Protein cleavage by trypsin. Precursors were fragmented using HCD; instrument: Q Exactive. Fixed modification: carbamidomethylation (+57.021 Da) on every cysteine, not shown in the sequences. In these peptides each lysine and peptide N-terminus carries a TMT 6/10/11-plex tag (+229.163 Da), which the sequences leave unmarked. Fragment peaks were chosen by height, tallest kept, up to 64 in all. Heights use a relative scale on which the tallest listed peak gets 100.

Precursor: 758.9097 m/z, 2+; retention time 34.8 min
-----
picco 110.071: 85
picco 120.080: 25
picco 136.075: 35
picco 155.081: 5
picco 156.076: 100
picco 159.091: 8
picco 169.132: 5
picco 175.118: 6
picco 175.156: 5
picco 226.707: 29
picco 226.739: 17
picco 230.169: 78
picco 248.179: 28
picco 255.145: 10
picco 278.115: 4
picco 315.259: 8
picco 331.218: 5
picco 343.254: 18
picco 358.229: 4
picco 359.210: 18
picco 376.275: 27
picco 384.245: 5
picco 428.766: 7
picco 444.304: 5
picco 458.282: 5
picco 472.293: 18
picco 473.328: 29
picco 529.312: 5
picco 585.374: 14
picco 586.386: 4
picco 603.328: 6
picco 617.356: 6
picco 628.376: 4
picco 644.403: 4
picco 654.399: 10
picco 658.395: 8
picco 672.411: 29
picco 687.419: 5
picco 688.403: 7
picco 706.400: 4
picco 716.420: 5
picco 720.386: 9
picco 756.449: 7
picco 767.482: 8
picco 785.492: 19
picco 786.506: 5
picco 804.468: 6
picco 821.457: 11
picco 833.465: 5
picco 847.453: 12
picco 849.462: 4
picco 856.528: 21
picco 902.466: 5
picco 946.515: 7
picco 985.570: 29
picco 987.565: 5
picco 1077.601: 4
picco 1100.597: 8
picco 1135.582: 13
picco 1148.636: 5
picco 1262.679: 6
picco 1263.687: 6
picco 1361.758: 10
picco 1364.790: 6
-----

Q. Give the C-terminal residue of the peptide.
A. Histidine (H)

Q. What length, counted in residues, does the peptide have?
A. A total of 11 residues.

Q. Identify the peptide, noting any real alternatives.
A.
1) ELLSLAEYNVH (confidence 99%)

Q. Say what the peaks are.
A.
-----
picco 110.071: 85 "imm. H"
picco 120.080: 25 "n/a"
picco 136.075: 35 "imm. Y"
picco 155.081: 5 "n/a"
picco 156.076: 100 "y1"
picco 159.091: 8 "n/a"
picco 169.132: 5 "n/a"
picco 175.118: 6 "n/a"
picco 175.156: 5 "n/a"
picco 226.707: 29 "n/a"
picco 226.739: 17 "n/a"
picco 230.169: 78 "whole tag"
picco 248.179: 28 "n/a"
picco 255.145: 10 "y2"
picco 278.115: 4 "int. YN"
picco 315.259: 8 "n/a"
picco 331.218: 5 "a1"
picco 343.254: 18 "n/a"
picco 358.229: 4 "n/a"
picco 359.210: 18 "b1"
picco 376.275: 27 "n/a"
picco 384.245: 5 "n/a"
picco 428.766: 7 "n/a"
picco 444.304: 5 "a2"
picco 458.282: 5 "n/a"
picco 472.293: 18 "b2"
picco 473.328: 29 "n/a"
picco 529.312: 5 "n/a"
picco 585.374: 14 "b3"
picco 586.386: 4 "b3 13C"
picco 603.328: 6 "n/a"
picco 617.356: 6 "n/a"
picco 628.376: 4 "n/a"
picco 644.403: 4 "n/a"
picco 654.399: 10 "b4-H2O"
picco 658.395: 8 "n/a"
picco 672.411: 29 "b4"
picco 687.419: 5 "n/a"
picco 688.403: 7 "n/a"
picco 706.400: 4 "n/a"
picco 716.420: 5 "n/a"
picco 720.386: 9 "n/a"
picco 756.449: 7 "n/a"
picco 767.482: 8 "b5-H2O"
picco 785.492: 19 "b5"
picco 786.506: 5 "b5 13C"
picco 804.468: 6 "n/a"
picco 821.457: 11 "n/a"
picco 833.465: 5 "n/a"
picco 847.453: 12 "n/a"
picco 849.462: 4 "n/a"
picco 856.528: 21 "b6"
picco 902.466: 5 "n/a"
picco 946.515: 7 "n/a"
picco 985.570: 29 "b7"
picco 987.565: 5 "n/a"
picco 1077.601: 4 "n/a"
picco 1100.597: 8 "n/a"
picco 1135.582: 13 "n/a"
picco 1148.636: 5 "b8"
picco 1262.679: 6 "b9"
picco 1263.687: 6 "b9 13C"
picco 1361.758: 10 "b10"
picco 1364.790: 6 "n/a"
-----